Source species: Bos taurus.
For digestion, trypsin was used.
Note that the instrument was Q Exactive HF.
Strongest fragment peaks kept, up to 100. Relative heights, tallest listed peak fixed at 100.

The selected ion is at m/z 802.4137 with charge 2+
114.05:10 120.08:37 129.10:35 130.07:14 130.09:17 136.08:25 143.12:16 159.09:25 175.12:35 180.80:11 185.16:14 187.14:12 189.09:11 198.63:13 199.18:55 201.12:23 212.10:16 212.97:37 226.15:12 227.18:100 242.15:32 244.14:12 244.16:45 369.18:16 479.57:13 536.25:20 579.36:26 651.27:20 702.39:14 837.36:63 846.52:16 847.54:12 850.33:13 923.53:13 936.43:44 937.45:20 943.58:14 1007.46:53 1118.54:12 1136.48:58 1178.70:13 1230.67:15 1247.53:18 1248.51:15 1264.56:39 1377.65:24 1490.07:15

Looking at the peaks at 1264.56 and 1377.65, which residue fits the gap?
The difference is 113.09, which corresponds to leucine or isoleucine (L/I), residue mass 113.08.

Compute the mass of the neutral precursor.
1602.813 Da, from (m/z − 1.00728) × 2.

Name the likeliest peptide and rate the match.
LLIQEAVWDETMR
Match probability: 99%

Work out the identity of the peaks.
159.09 -> immonium W, 175.12 -> y1, 199.18 -> a2, 227.18 -> b2, 242.15 -> internal-IQ, 536.25 -> y4, 651.27 -> y5, 837.36 -> y6, 936.43 -> y7, 1007.46 -> y8, 1136.48 -> y9, 1247.53 -> y10-NH3, 1264.56 -> y10, 1377.65 -> y11

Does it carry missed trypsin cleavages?
None.

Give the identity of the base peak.
Assignment for m/z 227.18: b2, i.e. the first 2 residues (LL), charge 1+.

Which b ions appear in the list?
b2.